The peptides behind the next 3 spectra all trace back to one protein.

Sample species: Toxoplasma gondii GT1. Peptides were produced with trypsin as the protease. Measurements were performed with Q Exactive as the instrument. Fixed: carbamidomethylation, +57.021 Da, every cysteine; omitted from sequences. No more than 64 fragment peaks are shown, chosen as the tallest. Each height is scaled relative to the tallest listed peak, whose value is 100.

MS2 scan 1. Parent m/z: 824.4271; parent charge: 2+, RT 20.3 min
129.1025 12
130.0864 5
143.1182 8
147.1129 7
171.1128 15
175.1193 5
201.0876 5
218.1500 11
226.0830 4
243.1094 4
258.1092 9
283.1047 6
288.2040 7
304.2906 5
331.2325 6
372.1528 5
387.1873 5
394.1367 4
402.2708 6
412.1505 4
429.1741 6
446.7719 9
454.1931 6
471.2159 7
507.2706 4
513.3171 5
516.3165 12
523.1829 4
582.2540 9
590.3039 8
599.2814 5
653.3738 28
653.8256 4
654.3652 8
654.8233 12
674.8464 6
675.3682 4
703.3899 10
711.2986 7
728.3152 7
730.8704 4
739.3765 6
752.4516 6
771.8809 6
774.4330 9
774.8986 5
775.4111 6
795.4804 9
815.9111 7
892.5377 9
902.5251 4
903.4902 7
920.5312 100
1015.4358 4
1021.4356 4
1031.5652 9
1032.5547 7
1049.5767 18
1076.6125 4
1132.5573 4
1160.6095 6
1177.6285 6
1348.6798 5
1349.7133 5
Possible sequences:
#1 VAEGNQEPAVHNALAK | confident
Assignments: {"920.5312": "y9", "653.3738": "y6", "1049.5767": "y10", "171.1128": "b2", "516.3165": "y5", "129.1025": "y1-H2O", "218.1500": "y2", "1031.5652": "y10-H2O", "258.1092": "internal QE", "582.2540": "b6-NH3", "590.3039": "internal PAVHNA", "143.1182": "a2", "147.1129": "y1", "1032.5547": "y10-NH3", "711.2986": "b7-NH3", "471.2159": "b5", "815.9111": "p-NH3++", "728.3152": "b7", "903.4902": "y9-NH3", "429.1741": "internal EGNQ", "739.3765": "y14++", "752.4516": "y7", "1160.6095": "y11-NH3", "454.1931": "b5-NH3", "1177.6285": "y11", "402.2708": "y4", "674.8464": "y13++", "331.2325": "y3", "130.0864": "y1-NH3", "1348.6798": "y13", "372.1528": "internal NQE", "599.2814": "b6", "774.8986": "y15++", "201.0876": "internal AE", "730.8704": "y14-NH3++", "243.1094": "internal NQ", "1132.5573": "b11"}

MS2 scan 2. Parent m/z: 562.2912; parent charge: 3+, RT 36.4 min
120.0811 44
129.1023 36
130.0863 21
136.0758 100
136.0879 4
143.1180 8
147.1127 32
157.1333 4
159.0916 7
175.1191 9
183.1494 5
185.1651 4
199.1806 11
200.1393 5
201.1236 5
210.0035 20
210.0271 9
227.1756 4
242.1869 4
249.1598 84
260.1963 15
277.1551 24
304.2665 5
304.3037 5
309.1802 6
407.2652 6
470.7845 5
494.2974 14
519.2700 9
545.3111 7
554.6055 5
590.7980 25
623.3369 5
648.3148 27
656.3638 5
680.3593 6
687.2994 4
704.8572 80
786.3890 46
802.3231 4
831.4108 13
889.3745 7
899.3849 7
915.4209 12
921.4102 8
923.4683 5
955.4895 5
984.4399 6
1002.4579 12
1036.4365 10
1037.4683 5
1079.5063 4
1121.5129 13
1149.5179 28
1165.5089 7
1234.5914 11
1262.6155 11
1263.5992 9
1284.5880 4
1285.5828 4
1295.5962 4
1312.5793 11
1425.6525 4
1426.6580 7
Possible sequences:
#1 IYIDTNRDAESFLK | confident
Assignments: {"136.0758": "immonium Y", "249.1598": "a2", "704.8572": "y12++", "786.3890": "y13++", "120.0811": "immonium F", "129.1023": "y1-H2O", "147.1127": "y1", "648.3148": "y11++", "590.7980": "y10++", "277.1551": "b2", "130.0863": "y1-NH3", "260.1963": "y2", "494.2974": "y4", "1426.6580": "b12 iso1", "407.2652": "y3", "623.3369": "y5", "242.1869": "y2-H2O", "1425.6525": "b12"}

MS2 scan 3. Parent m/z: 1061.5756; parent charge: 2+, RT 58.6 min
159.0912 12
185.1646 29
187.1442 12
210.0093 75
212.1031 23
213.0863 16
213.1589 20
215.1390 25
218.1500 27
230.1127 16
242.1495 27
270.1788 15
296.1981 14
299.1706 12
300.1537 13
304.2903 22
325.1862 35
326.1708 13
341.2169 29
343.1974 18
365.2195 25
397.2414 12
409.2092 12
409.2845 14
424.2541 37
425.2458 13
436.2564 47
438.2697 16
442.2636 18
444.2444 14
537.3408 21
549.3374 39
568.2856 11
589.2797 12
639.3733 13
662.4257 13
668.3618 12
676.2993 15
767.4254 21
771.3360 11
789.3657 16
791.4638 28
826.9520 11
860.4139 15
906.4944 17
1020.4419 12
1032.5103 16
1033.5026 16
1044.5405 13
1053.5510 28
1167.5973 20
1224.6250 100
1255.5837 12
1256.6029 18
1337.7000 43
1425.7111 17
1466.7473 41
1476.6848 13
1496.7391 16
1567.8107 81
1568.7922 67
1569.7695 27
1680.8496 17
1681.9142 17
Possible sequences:
#1 VLQTLTELGNFDEIIAFAK | confident
Assignments: {"1224.6250": "y11", "1567.8107": "y14", "436.2564": "y4", "1337.7000": "y12", "1466.7473": "y13", "549.3374": "y5", "424.2541": "b4-H2O", "325.1862": "internal LQT-H2O", "185.1646": "a2", "341.2169": "b3", "1053.5510": "y9", "791.4638": "y7", "218.1500": "y2", "242.1495": "internal LQ", "365.2195": "y3", "215.1390": "internal TL", "212.1031": "internal QT-H2O", "537.3408": "b5-H2O", "767.4254": "b7-H2O", "1167.5973": "y10", "213.1589": "b2", "442.2636": "b4", "343.1974": "internal LQT", "906.4944": "y8", "230.1127": "internal QT", "444.2444": "internal QTLT", "300.1537": "internal ELG", "639.3733": "b6-NH3", "425.2458": "b4-NH3", "662.4257": "y6", "187.1442": "internal TL-CO"}

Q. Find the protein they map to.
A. Clathrin heavy chain (TGGT1_290950, A0A125YSB0).